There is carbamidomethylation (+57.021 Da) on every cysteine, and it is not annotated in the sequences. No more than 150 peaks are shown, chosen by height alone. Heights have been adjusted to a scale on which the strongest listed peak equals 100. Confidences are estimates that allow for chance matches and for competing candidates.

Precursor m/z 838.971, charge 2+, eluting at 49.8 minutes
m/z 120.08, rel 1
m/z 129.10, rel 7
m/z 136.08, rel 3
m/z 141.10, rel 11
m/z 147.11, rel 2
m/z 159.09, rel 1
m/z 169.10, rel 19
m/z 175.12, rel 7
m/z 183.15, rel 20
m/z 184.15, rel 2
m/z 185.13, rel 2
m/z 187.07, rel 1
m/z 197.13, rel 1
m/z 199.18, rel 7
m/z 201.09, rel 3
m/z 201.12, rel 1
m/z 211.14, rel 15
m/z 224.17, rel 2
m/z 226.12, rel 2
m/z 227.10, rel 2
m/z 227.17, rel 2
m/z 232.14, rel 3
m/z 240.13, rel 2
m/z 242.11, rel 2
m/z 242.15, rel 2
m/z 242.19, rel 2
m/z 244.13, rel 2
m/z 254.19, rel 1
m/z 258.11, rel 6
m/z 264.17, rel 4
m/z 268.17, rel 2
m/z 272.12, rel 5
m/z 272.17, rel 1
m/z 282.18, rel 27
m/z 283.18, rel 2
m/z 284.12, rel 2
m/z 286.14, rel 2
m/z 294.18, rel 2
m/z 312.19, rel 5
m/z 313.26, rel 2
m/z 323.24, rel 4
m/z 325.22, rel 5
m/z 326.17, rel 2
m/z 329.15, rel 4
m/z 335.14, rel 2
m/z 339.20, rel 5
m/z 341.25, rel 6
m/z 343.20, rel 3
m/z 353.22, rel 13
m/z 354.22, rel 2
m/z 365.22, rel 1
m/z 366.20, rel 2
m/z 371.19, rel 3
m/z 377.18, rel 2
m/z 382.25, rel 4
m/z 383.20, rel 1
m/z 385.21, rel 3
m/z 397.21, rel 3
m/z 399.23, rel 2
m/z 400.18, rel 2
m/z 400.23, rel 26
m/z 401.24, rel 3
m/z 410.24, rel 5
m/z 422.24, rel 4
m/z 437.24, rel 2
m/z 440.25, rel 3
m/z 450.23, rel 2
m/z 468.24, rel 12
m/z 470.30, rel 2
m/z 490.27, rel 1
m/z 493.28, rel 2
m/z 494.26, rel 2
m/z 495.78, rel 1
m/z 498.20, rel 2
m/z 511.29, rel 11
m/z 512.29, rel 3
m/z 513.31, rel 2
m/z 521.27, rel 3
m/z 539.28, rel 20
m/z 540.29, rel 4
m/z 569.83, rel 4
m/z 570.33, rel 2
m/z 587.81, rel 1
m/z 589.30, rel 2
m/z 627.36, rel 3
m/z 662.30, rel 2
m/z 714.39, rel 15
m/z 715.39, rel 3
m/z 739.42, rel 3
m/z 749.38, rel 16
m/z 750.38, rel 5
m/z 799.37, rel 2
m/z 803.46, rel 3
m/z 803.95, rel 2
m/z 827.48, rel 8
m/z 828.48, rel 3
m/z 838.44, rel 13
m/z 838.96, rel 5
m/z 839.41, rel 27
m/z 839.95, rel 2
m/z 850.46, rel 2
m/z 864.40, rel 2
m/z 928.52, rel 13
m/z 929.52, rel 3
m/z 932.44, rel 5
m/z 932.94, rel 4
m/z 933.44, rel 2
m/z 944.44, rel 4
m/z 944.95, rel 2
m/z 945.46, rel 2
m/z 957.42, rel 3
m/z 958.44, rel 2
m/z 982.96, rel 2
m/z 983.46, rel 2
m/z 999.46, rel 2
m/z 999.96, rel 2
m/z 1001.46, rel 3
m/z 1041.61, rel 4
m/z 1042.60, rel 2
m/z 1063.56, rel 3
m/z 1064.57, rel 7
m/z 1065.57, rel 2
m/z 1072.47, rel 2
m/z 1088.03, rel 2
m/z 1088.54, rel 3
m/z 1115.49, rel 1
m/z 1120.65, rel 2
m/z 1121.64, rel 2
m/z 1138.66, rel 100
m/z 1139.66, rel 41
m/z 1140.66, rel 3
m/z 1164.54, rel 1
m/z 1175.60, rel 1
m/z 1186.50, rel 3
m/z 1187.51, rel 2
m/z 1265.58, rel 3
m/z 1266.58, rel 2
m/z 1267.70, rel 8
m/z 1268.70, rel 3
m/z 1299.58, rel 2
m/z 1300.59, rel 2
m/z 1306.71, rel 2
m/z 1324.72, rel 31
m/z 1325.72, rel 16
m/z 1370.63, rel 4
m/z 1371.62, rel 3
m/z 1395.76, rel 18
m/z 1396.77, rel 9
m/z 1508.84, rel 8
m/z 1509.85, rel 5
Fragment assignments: 1138.66 -> y11, 1139.66 -> y11 13C, 1324.72 -> y13, 282.18 -> b3, 400.23 -> y4, 539.28 -> b6, 183.15 -> int PL-CO, 169.10 -> b2, 1395.76 -> y14, 1325.72 -> y13 13C, 714.39 -> y7, 211.14 -> int PL, 353.22 -> b4, 928.52 -> y9, 468.24 -> int PLAGE, 141.10 -> a2, 511.29 -> a6, 1396.77 -> y14 13C, 827.48 -> y8, 1267.70 -> y12, 1508.84 -> y15, 175.12 -> y1, 258.11 -> int AGE, 1509.85 -> y15 13C, 325.22 -> a4, 339.20 -> int PLAG, 312.19 -> int PLT, 410.24 -> b5, 264.17 -> b3-H2O, 382.25 -> a5, 540.29 -> b6 13C, 1041.61 -> y10, 569.83 -> y11++, 397.21 -> int GEPL, 1268.70 -> y12 13C, 1140.66 -> y11 13C2, 715.39 -> y7 13C, 803.46 -> y16++, 929.52 -> y9 13C, 521.27 -> b6-H2O, 627.36 -> y6, 371.19 -> int LAGE, 232.14 -> y2, 401.24 -> y4 13C, 828.48 -> y8 13C, 512.29 -> a6 13C, 294.18 -> int PLT-H2O, 1306.71 -> y13-H2O, 513.31 -> y5, 354.22 -> b4 13C, 185.13 -> int LA, 283.18 -> b3 13C, 226.12 -> int PAG, 1121.64 -> y11-NH3, 1120.65 -> y11-H2O, 227.10 -> int EP, 242.15 -> int LAG, 570.33 -> y11++ 13C, 184.15 -> int PL-CO 13C, 284.12 -> int GEP, 254.19 -> a3, 187.07 -> int GE, 201.12 -> int IS
Sequence: APLAGEPLTISNIPAGR
Match probability: 0.99
Other contenders: none found
Formula: C74H125N21O23
Theoretical neutral mass: 1675.9257 Da
Share of listed intensity explained: 68%
Bond coverage: 15 of 16
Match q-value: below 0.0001
Protein: Chorismate mutase domain-containing protein (FRAAL6068, Q0RCY2)
Position in protein: 28-44
Precursor neutral mass: 1675.927 Da
Stretches of unproven order: P14-A15
Probable co-eluting peptide: LLDGVQPGSYLALNDGTHGEDVDK (3+, m/z 838.41): 147.11 -> y1, 227.17 -> b2, 399.23 -> b4, 662.30 -> y6, 957.42 -> y9, 1186.50 -> y11, 1299.58 -> y12

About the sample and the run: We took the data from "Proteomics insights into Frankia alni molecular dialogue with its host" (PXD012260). The sample analysed here came from Frankia alni ACN14a. Sample details: strain: ACN14a. Protease for the digest: trypsin. Spectra were acquired on Q Exactive.